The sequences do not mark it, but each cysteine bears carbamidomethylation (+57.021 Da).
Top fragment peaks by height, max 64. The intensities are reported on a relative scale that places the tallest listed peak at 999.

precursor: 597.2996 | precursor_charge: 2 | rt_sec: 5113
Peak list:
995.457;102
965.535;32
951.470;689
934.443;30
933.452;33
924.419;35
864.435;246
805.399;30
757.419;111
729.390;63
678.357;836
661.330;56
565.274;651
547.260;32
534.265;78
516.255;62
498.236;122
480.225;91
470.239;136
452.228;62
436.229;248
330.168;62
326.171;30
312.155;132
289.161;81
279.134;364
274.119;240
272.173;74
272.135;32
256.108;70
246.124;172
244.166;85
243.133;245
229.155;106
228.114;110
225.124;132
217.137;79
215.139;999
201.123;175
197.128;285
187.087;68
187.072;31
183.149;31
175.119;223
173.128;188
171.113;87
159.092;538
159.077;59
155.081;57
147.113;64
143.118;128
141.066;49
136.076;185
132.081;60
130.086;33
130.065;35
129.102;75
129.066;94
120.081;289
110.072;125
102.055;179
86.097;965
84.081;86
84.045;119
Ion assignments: y1 +R 175.119 | y2 +N 289.161 | y3 +F 436.229 | y4 +E 565.274 | y5 +L 678.357 | y6 +W 864.435 | y7 +S 951.470 | b2 +EL 243.133 | b3 +S 330.168 | y2-NH3 272.135 | y4-H2O 547.260 | y5-NH3 661.330 | y7-H2O 933.452 | y7-NH3 934.443 | b2-H2O 225.124 | b3-H2O 312.155 | b4-H2O 498.236 | a1 102.055 | a2 215.139 | internal LS-CO 173.128 | internal LS 201.123 | internal SW-CO 246.124 | internal SW-H2O 256.108 | internal SW 274.119 | immonium E-H2O 84.045 | immonium L/I 86.097 | immonium F 120.081 | immonium W 159.092
Plausible peptides:
- ELSWLEFNR | 99%
Matched intensity: 71% | Stretches of unproven order: E1-L2

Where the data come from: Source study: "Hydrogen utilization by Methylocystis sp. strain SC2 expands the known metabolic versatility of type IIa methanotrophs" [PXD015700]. Taxonomy: Methylocystis hydrogenophila. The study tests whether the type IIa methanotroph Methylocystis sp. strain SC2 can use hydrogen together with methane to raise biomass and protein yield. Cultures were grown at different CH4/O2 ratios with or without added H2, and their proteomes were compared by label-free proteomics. Proteins were cut into peptides with trypsin. The mass spectrometer used for acquisition was Q Exactive.